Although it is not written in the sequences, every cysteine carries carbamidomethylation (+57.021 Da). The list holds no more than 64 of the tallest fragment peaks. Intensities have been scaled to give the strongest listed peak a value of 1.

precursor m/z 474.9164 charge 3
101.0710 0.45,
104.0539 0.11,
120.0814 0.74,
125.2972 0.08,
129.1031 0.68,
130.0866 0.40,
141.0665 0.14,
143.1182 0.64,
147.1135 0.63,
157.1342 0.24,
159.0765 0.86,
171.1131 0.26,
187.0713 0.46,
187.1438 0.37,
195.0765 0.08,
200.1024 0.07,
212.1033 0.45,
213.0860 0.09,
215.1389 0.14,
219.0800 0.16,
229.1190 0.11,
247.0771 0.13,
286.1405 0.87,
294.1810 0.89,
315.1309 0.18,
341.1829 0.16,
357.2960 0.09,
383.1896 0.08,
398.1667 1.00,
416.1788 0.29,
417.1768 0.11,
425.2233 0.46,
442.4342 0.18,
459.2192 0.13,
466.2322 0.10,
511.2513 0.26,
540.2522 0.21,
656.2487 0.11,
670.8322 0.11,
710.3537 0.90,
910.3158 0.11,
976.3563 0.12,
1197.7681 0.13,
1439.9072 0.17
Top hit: DAQTIALGLDMFK
Est. probability: 99%
Mods: none
Chemical formula: C63H103N15O20S
Calculated monoisotopic mass: 1421.7225 Da
Precursor error: +3.5 ppm
Share of listed intensity explained: 81%
Cleavages seen: 8 of 12
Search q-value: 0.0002
Order not fixed by the main ion series: D1-A2, I5-L7, G8-L9
Labelled peaks: 398.1667 b4-H2O; 710.3537 y6; 294.1810 y2; 286.1405 internal GLD; 159.0765 a2; 120.0814 immonium F; 129.1031 y1-H2O; 143.1182 internal LG-CO; 147.1135 y1; 187.0713 b2; 425.2233 y3; 101.0710 immonium Q; 130.0866 y1-NH3; 187.1438 internal TI-CO; 416.1788 b4; 171.1131 internal LG; 511.2513 b5-H2O; 540.2522 y4; 315.1309 b3; 219.0800 internal DM-CO; 215.1389 internal TI; 247.0771 internal DM; 229.1190 internal LD; 104.0539 immonium M; 200.1024 internal AQ

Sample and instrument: Enzymatic digestion was performed using trypsin. Spectra were acquired on Q Exactive.